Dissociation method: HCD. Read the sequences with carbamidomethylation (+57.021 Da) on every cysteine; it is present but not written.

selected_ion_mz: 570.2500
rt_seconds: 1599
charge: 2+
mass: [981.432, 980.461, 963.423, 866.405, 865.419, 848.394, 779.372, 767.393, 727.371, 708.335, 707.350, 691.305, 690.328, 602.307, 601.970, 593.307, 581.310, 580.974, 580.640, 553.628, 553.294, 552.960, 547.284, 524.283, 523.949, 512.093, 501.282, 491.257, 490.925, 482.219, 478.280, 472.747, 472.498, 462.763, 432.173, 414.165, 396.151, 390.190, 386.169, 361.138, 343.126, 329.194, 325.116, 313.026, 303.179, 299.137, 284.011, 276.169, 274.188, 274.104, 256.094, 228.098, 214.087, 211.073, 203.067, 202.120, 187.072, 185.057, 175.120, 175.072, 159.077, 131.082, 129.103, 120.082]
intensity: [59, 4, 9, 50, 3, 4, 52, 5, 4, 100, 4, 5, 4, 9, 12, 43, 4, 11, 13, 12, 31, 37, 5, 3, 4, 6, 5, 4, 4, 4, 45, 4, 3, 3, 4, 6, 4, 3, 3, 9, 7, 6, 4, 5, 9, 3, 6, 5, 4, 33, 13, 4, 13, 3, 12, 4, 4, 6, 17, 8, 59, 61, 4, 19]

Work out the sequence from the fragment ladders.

Converting the precursor at m/z 570.2500 (2+) to neutral mass gives 1138.485 Da.

Reading from the C-terminal end, the y series starts at water plus a proton (19.018):
y1 175.120: +156.102 = R
y2 274.188: +99.068 = V
y4 478.280: +204.092 = possibly F + G (order not shown)
y5 593.307: +115.027 = D
y6 708.335: +115.028 = a mass that would fit D
y7 779.372: +71.037 = A
y8 866.405: +87.033 = S
y9 981.432: +115.027 = D
MH+ - last y ion: 158.06 = possibly A + S, or G + T (order not shown)

b series, N-terminal residue first, counted from a proton (1.007):
b2 159.077: +158.070 = possibly A + S, or G + T (order not shown)
b3 274.104: +115.027 = D
b4 361.138: +87.034 = S
b5 432.173: +71.035 = A

Putting the steps together: [158.070 Da]DSA[115.028 Da]D[204.092 Da]VR. This is not a full sequence.

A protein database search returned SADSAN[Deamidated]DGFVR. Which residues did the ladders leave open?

SA weighs 158.069, for the gap of 158.070.
N[Deamidated] weighs 115.027, for the gap of 115.028.
GF weighs 204.090, for the gap of 204.092.
Calculated mass 1138.489 Da; observed 1138.485 Da.

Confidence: 90%
Labelled peaks: y1 at 175.120, y2 at 274.188, y4 at 478.280, y5 at 593.307, y6 at 708.335, y7 at 779.372, y7^2 at 390.190, y8 at 866.405, y9 at 981.432, b2 at 159.077, b3 at 274.104, b4 at 361.138, b5 at 432.173, y6-H2O at 690.328, y6-NH3 at 691.305, y8-H2O at 848.394, y9-H2O at 963.423, y9-H2O^2 at 482.219, b3-H2O at 256.094, b4-H2O at 343.126, b5-H2O at 414.165, a2 at 131.082, int DS-CO at 175.072, int DS-H2O at 185.057, int AD at 187.072, int DS at 203.067, F immonium at 120.082